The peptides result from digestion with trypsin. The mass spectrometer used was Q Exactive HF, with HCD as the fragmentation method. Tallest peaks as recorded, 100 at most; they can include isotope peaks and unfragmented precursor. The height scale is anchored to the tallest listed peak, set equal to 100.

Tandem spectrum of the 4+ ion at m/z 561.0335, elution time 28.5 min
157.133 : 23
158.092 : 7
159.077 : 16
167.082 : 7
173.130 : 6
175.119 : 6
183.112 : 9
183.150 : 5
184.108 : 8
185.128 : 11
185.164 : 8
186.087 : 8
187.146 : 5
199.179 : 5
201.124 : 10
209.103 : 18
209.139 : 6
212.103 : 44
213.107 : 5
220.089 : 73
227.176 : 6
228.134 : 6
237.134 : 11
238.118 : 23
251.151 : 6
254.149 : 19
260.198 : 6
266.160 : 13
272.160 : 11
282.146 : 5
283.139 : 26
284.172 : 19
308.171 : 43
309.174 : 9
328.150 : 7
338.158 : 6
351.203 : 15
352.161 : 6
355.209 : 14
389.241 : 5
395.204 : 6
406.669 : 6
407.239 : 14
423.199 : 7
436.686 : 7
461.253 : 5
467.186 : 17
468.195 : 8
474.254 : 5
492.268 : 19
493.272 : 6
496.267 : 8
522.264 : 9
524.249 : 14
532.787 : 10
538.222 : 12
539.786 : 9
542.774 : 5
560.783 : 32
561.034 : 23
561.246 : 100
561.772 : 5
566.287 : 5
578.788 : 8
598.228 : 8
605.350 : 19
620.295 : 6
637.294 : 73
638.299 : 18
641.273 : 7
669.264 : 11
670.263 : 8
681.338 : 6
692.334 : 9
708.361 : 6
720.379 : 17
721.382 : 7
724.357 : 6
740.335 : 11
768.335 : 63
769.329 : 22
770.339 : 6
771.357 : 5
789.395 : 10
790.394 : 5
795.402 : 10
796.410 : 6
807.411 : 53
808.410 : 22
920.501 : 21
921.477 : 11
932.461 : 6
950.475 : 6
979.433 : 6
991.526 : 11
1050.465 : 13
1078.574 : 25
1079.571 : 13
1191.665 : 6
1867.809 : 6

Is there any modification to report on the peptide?
No, there is none to report.

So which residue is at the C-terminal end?
Lysine, i.e. K.

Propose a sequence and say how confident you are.
VAHVDDMPNALSALSDLHAHK - almost certain, 99%

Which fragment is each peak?
637.29 is b6, 768.34 is b7, 807.41 is y7, 308.17 is b3, 283.14 is internal-PNA, 1078.57 is y10, 561.03 is p++++, 808.41 is y7 isotope, 920.50 is y8, 605.35 is y5, 254.15 is internal-ALS-H2O, 492.27 is y4, 284.17 is y2, 638.30 is b6 isotope, 467.19 is internal-HVDD, 720.38 is y6, 407.24 is b4, 355.21 is y3, 1079.57 is y10 isotope, 1050.47 is b10, 266.16 is y2-H2O, 991.53 is y9, 740.34 is a7, 272.16 is internal-ALS, 789.40 is y7-H2O, 539.79 is y10++, 309.17 is b3 isotope, 522.26 is b5, 496.27 is y9++, 721.38 is y6 isotope, 423.20 is internal-AHVD, 395.20 is y7-H2O++, 352.16 is internal-HVD, 1191.67 is y11, 979.43 is b9, 493.27 is y4 isotope, 790.39 is y7-H2O isotope, 474.25 is y4-H2O

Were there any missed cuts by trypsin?
Missed sites: 0.

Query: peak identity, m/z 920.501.
That peak, m/z 920.501, is y8: the last 8 residues (LSDLHAHK), charge 1+.

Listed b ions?
b3, b4, b5, b6, b7, b9 and b10.

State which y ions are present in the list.
y2, y3, y4, y5, y6, y7, y8, y9, y10 and y11.